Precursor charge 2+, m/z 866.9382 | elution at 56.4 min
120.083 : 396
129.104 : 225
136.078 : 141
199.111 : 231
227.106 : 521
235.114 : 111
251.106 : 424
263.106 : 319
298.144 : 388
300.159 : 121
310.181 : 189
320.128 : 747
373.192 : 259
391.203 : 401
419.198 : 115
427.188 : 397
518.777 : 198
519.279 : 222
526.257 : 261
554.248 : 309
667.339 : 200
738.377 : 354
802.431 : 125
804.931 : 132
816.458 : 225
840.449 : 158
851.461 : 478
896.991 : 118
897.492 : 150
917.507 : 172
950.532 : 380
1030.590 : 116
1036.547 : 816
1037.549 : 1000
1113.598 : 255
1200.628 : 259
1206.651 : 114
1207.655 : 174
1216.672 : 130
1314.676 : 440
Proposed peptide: FDGVNSYVLAIDEYK (99%)
PTMs: none
Formula: C80H117N17O26
Bond coverage: 11 of 14
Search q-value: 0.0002
From protein: Cell division protein DivIB (divIB, A0A7Z8CY94)
Precursor neutral mass: 1731.862 Da
Assignments:
120.083  Imm-F
129.104  y_1-H2O
136.078  Imm-Y
263.106  b_2
300.159  int AID
310.181  y_2
320.128  b_3
391.203  a_4
419.198  b_4
554.248  y_4
667.339  y_5
738.377  y_6
851.461  y_7
950.532  y_8
1113.598  y_9
1200.628  y_10
1314.676  y_11
Likely co-fragmented peptide: FGPSEWLTPATDATLK (2+, m/z 867.45): y_8 816.458, y_9 917.507, y_10 1030.590, y_11 1216.672

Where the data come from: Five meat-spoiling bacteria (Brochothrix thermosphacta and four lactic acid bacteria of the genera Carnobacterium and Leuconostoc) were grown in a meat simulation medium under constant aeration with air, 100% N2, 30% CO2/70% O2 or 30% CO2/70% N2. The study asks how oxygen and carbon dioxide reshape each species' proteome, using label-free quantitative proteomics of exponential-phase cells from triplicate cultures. The sample: material: bacterial cells; medium: meat simulation medium; time: exponential growth phase. Digested with trypsin. Spectra from Q Exactive HF-X, fragmentation method HCD.